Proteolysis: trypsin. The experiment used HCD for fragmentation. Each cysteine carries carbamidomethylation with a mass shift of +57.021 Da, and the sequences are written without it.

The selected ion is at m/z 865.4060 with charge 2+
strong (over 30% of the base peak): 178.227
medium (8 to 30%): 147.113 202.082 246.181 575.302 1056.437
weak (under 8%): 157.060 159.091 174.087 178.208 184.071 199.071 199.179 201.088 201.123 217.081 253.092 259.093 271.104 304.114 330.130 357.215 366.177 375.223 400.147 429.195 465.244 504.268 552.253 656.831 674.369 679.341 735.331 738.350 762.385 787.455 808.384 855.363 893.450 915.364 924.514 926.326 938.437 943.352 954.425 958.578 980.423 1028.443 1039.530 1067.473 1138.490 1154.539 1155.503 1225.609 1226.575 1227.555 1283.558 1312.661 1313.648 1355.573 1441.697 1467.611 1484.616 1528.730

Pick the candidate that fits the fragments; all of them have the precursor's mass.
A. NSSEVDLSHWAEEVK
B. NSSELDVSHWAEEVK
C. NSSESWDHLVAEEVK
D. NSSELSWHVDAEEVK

C, namely NSSESWDHLVAEEVK. Count the b and y ions that match: 14 for A, 14 for B, 21 for C and 14 for D.

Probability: 99%
Peak assignments:
| m/z | ion |
|---|---|
| 246.181 | y2 |
| 202.082 | b2 |
| 147.113 | y1 |
| 1056.437 | b9 |
| 575.302 | y5 |
| 674.369 | y6 |
| 924.514 | y8 |
| 943.352 | b8 |
| 1155.503 | b10 |
| 787.455 | y7 |
| 1039.530 | y9 |
| 1484.616 | b13 |
| 357.215 | y3-H2O |
| 1312.661 | y11 |
| 174.087 | a2 |
| 504.268 | y4 |
| 656.831 | y11(2+) |
| 1225.609 | y10 |
| 1028.443 | a9 |
| 1355.573 | b12 |
| 253.092 | int DH |
| 217.081 | int SE |
| 330.130 | int AEE |
| 1528.730 | y13 |
| 400.147 | b4-H2O |
| 1138.490 | b10-NH3 |
| 366.177 | int DHL |
| 926.326 | b8-NH3 |
| 1441.697 | y12 |
| 271.104 | b3-H2O |
| 1467.611 | b13-NH3 |
| 429.195 | int VAEE |
| 304.114 | int SSE |
| 808.384 | y14(2+) |
| 375.223 | y3 |
| 159.091 | imm(W) |
| 184.071 | b2-H2O |
| 552.253 | int WDHL |
| 259.093 | int EE |
| 199.071 | int SE-H2O |
| 465.244 | int DHLV |
| 201.088 | int AE |